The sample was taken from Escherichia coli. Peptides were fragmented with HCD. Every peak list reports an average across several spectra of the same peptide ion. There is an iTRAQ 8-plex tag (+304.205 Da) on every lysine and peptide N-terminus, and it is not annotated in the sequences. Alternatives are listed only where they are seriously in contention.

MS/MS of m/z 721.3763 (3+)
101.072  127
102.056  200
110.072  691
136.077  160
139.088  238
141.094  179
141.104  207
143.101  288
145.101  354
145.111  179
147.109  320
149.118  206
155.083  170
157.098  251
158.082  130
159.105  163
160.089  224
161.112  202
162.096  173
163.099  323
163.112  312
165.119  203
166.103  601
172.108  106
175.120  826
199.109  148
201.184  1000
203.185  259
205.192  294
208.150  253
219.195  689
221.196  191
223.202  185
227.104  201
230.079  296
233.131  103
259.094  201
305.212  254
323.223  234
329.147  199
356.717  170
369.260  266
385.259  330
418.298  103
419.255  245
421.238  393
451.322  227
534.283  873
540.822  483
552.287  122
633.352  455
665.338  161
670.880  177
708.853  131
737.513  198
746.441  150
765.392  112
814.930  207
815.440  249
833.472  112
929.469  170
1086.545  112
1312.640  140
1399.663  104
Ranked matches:
1) NDVISPEFDENGRPLR, almost certain
PTMs: only the fixed ones
Theoretical neutral mass: 2161.1070 Da
Explained intensity: 31%
Bond coverage: 10 of 15
Peak labels:
Imm-E	102.06
y1	175.12
tag ion	305.21
y6++	356.72
y3	385.26
b1	419.26
y7++	421.24
b2	534.28
y9++	552.29
b3	633.35
y11++	665.34
y12++	708.85
b4	746.44
y13++	765.39
y14++	814.93
y14++ iso1	815.44
b5	833.47
y9-NH3	1086.55
y11-NH3	1312.64
y12-NH3	1399.66